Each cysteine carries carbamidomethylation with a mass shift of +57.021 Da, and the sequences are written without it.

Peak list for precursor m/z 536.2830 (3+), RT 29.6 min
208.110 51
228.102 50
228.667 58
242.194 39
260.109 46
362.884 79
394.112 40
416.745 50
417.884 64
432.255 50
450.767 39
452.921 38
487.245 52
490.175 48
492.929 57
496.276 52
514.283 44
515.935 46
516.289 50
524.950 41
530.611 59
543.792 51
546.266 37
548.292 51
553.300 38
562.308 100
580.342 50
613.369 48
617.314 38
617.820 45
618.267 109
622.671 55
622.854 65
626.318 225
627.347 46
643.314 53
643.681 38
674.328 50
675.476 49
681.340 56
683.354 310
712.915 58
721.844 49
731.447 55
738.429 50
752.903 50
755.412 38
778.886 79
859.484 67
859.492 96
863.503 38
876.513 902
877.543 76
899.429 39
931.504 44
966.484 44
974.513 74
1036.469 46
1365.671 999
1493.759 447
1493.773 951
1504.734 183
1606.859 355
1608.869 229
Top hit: IKNEMDPSLTFRR (90%)
Chemical formula: C69H115N21O21S; Error: -1.6 ppm; Share of listed intensity explained: 46%; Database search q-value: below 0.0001; Neutral mass: 1605.827 Da
Identified fragments:
876.51,y_7
496.28,y_8^2
626.32,y_10^2
417.88,y_10^3
1365.67,y_11
1493.76,y_12
562.31,y_4-17
859.48,y_7-17
974.51,y_8-17
617.31,y_10-18^2
674.33,y_11-18^2
530.61,precursor-17^3
1606.86,precursor
617.82,y_10-18^2 M+1

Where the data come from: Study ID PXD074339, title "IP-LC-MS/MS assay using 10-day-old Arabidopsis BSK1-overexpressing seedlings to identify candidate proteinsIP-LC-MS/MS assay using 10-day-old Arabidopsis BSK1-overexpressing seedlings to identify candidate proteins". The analysed material came from Arabidopsis thaliana. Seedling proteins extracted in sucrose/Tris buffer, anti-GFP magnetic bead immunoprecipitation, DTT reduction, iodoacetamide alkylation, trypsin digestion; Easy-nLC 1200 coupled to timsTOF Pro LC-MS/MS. Cleavage enzyme: trypsin. Fragmentation was carried out by CID, with timsTOF Pro as the instrument.